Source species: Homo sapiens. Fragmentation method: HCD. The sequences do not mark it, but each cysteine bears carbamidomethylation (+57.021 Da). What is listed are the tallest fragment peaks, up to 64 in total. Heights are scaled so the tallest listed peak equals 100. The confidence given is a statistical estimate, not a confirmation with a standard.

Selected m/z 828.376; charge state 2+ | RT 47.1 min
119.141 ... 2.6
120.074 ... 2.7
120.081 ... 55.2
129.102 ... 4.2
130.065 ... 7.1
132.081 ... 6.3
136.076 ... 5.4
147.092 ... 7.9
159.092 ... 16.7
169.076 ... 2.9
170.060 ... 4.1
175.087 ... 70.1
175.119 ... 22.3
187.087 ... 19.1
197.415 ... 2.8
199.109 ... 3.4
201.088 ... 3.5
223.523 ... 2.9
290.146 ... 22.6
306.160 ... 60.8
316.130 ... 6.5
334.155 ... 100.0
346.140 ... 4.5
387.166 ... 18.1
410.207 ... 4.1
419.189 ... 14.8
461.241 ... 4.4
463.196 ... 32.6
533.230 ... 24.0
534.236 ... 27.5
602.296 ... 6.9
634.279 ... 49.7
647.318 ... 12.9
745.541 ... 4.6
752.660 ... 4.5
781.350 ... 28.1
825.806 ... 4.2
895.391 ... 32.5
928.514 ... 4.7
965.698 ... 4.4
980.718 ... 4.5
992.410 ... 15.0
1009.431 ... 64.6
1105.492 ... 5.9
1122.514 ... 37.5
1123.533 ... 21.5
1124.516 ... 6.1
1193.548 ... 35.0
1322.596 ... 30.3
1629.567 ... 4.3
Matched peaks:
m/z 175.119: y1 +R
m/z 290.146: y2 +D
m/z 419.189: y3 +E
m/z 533.230: y4 +N
m/z 634.279: y5 +T
m/z 781.350: y6 +F
m/z 895.391: y7 +N
m/z 1009.431: y8 +N
m/z 1122.514: y9 +L
m/z 1193.548: y10 +A
m/z 1322.596: y11 +E
m/z 334.155: b2 +FW
m/z 463.196: b3 +E
m/z 534.236: b4 +A
m/z 647.318: b5 +L
m/z 1123.533: b9
m/z 992.410: y8-NH3
m/z 306.160: a2
m/z 201.088: int. EA
m/z 316.130: int. WE
m/z 387.166: int. WEA
m/z 120.081: imm. F
m/z 159.092: imm. W
Matches:
#1 FWEALNNFTNEDR (99%)
PTMs: none
Matched intensity: 78%
Backbone bonds with an ion: 11 of 12
Protein: E3 ubiquitin-protein ligase HECTD3 (HECTD3, Q5T447)
Position in protein: 773-785
Taxon: Homo sapiens
Residues whose order the peaks leave open: F1-W2